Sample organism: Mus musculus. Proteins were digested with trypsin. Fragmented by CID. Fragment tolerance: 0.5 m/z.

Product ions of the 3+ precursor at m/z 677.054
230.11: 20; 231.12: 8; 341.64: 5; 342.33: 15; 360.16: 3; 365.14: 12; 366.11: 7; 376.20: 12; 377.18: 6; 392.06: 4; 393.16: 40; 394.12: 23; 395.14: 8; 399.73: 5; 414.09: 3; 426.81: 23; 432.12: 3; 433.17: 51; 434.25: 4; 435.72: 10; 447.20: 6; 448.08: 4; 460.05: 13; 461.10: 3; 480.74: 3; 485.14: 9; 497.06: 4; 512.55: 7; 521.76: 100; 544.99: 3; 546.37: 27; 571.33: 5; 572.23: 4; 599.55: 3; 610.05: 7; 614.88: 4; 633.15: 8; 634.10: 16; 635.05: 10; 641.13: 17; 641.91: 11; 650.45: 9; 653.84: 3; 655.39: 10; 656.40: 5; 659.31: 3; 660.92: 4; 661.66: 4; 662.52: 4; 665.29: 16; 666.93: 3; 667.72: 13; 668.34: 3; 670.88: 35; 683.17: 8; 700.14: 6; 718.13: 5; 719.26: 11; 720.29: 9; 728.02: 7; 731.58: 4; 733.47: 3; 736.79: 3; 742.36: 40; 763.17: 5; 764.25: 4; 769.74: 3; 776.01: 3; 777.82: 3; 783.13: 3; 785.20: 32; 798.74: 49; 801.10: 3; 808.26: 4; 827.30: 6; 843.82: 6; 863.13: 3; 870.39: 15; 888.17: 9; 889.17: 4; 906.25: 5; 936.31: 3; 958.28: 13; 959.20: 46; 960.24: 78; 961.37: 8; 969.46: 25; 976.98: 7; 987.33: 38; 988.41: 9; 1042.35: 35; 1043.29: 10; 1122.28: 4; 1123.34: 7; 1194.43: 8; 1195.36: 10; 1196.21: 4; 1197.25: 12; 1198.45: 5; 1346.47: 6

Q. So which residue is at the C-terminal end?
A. Lysine (K)

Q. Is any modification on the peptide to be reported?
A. Yes: a TMT 6/10/11-plex tag on the N-terminus and a TMT 6/10/11-plex tag on K15.

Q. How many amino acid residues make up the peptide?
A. 15 residues.

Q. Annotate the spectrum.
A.
342.33 → y4(2+) or y7-18(3+)
376.20 → y1
414.09 → b2
433.17 → y2
434.25 → y2 iso1
435.72 → b7-18(2+)
485.14 → b3
521.76 → y7(2+)
546.37 → y3
571.33 → y8(2+)
614.88 → y9(2+)
665.29 → y10(2+) or y4-18
670.88 → parent-18(3+)
742.36 → b12(2+)
798.74 → b13(2+)
827.30 → b14(2+)
843.82 → y14(2+)
870.39 → b7-18
888.17 → b7
889.17 → b7 iso1
969.46 → b8-18
987.33 → b8
988.41 → b8 iso1
1042.35 → y7
1043.29 → y7 iso1
1346.47 → b11

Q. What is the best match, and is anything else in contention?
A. (tmt)-LAASQTSVPFDHLGK(tmt)
Confidence in the match: 99%

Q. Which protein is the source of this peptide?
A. Casein kinase I isoform epsilon (Csnk1e, Q9JMK2), residues 402 to 416 (other genes whose proteins hold it: 1).

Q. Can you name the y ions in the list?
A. y1, y2, y3, y7, y8, y9 and y14.